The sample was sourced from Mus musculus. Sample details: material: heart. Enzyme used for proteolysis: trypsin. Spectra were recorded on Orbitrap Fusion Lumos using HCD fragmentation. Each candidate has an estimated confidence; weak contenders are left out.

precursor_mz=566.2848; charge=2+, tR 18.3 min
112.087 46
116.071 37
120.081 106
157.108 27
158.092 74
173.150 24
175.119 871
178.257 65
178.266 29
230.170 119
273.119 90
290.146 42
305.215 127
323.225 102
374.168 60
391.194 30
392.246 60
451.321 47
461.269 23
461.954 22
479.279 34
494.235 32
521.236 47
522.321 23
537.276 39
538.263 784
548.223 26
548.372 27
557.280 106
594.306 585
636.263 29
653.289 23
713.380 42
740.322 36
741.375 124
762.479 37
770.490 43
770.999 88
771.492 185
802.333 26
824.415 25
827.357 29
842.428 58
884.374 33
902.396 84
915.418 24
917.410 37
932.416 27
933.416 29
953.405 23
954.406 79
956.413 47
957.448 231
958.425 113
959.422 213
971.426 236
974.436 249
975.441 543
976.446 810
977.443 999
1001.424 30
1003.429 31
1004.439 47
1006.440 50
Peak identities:
* 175.12 = y1 +R
* 290.15 = y2 +D
* 391.19 = y3 +T
* 538.26 = y4 +F
* 653.29 = y5 +D
* 740.32 = y6 +S
* 392.25 = b1 +[TMTpro]-S
* 479.28 = b2 +S
* 594.31 = b3 +D
* 741.38 = b4 +F
* 842.43 = b5 +T
* 957.45 = b6 +D
* 157.11 = y1-H2O
* 158.09 = y1-NH3
* 273.12 = y2-NH3
* 374.17 = y3-NH3
* 521.24 = y4-NH3
* 636.26 = y5-NH3
* 461.27 = b2-H2O
* 824.42 = b5-H2O
* 713.38 = a4
* 557.28 = precursor-H2O²⁺
* 112.09 = imm. R-NH3
* 120.08 = imm. F
* 305.22 = tag ion
Suggested sequence: [TMTpro]-SSDFTDR, 0.99
Calculated mass: 1130.5529 Da | Intensity explained: 44% | Bonds covered: 6 of 6 | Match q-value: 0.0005 | Organism: Mus musculus | Observed mass: 1130.555 Da | Order taken from the database: none